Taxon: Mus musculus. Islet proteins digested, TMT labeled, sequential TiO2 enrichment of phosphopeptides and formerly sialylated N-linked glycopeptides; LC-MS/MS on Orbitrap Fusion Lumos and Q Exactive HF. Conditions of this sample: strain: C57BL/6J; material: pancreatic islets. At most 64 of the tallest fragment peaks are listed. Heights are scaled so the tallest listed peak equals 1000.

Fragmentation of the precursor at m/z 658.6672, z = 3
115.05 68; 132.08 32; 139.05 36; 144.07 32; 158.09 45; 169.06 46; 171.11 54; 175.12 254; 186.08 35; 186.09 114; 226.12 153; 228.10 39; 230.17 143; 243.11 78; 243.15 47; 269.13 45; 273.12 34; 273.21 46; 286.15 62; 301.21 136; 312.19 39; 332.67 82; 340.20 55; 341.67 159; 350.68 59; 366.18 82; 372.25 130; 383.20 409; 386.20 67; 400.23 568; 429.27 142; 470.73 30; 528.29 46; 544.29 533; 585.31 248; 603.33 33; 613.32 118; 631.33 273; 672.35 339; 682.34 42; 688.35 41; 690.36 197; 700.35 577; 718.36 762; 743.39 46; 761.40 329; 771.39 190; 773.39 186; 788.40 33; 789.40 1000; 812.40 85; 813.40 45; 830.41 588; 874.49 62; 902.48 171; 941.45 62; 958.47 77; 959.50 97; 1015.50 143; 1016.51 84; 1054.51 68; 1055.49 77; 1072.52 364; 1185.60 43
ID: [+229.1629]-AAGN[+0.9840]SSALGGQGTSGQPQR
Estimated probability: 99%
Next best: -
Mods: a TMT 6/10/11-plex tag on the N-terminus and deamidation on N4; Chemical formula: C76[13C]4H133N26[15N]O31; Precursor mass error: +1.6 ppm; Bond coverage: 17 of 18; Protein match: Bone morphogenetic protein 1 (Bmp1, P98063); Protein positions: 93-111; Organism: Mus musculus; Stretches of unproven order: P17-Q18
Matched peaks: 789.40 -> b7, 718.36 -> b6, 830.41 -> y8, 700.35 -> b6-H2O, 400.23 -> y3, 544.29 -> b4, 383.20 -> y3-NH3, 1072.52 -> y11, 672.35 -> y6, 761.40 -> a7, 631.33 -> b5, 175.12 -> y1, 585.31 -> y5, 690.36 -> a6, 771.39 -> b7-H2O, 773.39 -> y7, 902.48 -> b8, 226.12 -> internal QP, 230.17 -> whole tag, 1015.50 -> y10, 429.27 -> b3, 301.21 -> b1, 372.25 -> b2, 613.32 -> b5-H2O, 186.09 -> internal GQ, 959.50 -> b9, 812.40 -> y8-H2O, 1016.51 -> y10 isotope, 243.11 -> internal GGQ, 1055.49 -> y11-NH3, 958.47 -> y9, 115.05 -> internal GG, 1054.51 -> y11-H2O, 874.49 -> a8, 941.45 -> y9-NH3, 286.15 -> y2-NH3, 171.11 -> internal LG, 273.21 -> a1, 528.29 -> y4, 813.40 -> y8-H2O isotope, 158.09 -> y1-NH3, 1185.60 -> y12, 273.12 -> internal SGQ, 603.33 -> a5, 470.73 -> y9-H2O 2+